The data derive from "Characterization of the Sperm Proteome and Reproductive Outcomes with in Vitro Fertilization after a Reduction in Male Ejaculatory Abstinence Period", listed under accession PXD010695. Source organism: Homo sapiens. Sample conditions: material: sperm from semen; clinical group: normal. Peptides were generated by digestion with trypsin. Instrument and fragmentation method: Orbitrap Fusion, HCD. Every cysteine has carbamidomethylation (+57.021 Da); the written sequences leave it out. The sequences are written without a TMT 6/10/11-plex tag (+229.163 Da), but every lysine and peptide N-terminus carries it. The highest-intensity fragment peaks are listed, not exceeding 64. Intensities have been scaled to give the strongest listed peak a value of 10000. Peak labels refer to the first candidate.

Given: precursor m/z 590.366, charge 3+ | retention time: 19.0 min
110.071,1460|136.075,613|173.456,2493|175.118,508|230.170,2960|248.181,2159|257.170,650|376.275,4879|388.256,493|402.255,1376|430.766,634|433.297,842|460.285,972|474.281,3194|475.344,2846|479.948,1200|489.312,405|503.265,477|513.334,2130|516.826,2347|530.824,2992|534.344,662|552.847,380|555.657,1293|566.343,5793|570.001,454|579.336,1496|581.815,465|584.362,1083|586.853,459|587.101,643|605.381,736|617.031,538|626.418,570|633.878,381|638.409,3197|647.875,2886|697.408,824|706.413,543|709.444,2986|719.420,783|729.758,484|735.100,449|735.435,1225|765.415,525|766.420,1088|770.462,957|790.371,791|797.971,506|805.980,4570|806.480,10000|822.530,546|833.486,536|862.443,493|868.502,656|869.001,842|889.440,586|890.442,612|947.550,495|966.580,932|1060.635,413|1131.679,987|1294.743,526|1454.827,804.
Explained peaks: y(1) 376.275, y(2) 475.344, y(3) 638.409, y(4) 709.444, y(5) 822.530, y(7) 966.580, b(3)(2+) 402.255, b(4)(2+) 430.766, b(5) 947.550, b(5)(2+) 474.281, b(6) 1060.635, b(6)(2+) 530.824, b(7) 1131.679, b(7)(2+) 566.343, b(8) 1294.743, b(8)(2+) 647.875, b(9)(2+) 697.408, precursor-H2O(3+) 584.362, imm Y 136.075, intact tag 230.170
Best match: KSEGSLAYVK
Certainty: firm
Modified residues: only the fixed ones
Chemical formula: C72[13C]12H140N15[15N]3O22
Monoisotopic mass: 1768.0703 Da
Intensity explained: 44%
Bonds covered: 7 of 9
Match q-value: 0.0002
Protein match: Exocyst complex component 2 (EXOC2, Q96KP1)
Protein positions: 197-206
Neutral mass: 1768.076 Da
Residues the ladder does not order: K1-E3